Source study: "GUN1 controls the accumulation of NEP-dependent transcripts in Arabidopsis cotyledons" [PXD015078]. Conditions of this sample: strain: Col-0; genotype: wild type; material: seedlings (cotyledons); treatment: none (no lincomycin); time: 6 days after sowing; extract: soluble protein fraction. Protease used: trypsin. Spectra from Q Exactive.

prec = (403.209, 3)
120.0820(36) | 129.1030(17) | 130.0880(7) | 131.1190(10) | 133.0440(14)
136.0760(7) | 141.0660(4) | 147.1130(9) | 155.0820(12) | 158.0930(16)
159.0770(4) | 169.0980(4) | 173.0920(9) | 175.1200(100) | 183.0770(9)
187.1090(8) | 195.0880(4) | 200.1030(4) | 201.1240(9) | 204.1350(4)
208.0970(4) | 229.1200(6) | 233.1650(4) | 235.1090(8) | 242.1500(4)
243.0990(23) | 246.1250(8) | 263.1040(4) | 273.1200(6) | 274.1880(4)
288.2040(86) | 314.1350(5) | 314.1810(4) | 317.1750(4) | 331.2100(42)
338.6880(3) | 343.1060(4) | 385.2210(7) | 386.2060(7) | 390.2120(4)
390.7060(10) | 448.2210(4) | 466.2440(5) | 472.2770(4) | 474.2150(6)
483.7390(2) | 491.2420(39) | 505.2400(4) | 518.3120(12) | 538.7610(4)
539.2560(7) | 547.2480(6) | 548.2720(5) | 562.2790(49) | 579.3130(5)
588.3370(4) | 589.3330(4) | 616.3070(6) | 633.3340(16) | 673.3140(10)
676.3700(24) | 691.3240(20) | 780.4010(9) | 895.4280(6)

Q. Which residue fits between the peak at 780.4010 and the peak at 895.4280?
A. Gap of 115.0270 observed, consistent with residue mass 115.0269 for aspartate (D).

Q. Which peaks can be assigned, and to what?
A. 147.1130 = y(1) +K, 518.3120 = y(4) +NTR, 633.3340 = y(5) +D, 317.1750 = y(5)(2+), 780.4010 = y(6) +F, 390.7060 = y(6)(2+), 895.4280 = y(7) +D, 448.2210 = y(7)(2+), 483.7390 = y(8)(2+) +A, 242.1500 = b(2) +LQ, 129.1030 = y(1)-H2O, 130.0880 = y(1)-NH3, 616.3070 = y(5)-NH3, 538.7610 = y(9)-H2O(2+), 539.2560 = y(9)-NH3(2+), 120.0820 = immonium F

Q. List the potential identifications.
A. LQADFDNTRK
Confidence: 99%

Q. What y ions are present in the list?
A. y1, y4, y5, y6, y7 and y8.

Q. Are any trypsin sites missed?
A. The peptide has 1, after R9.

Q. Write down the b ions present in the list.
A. b2.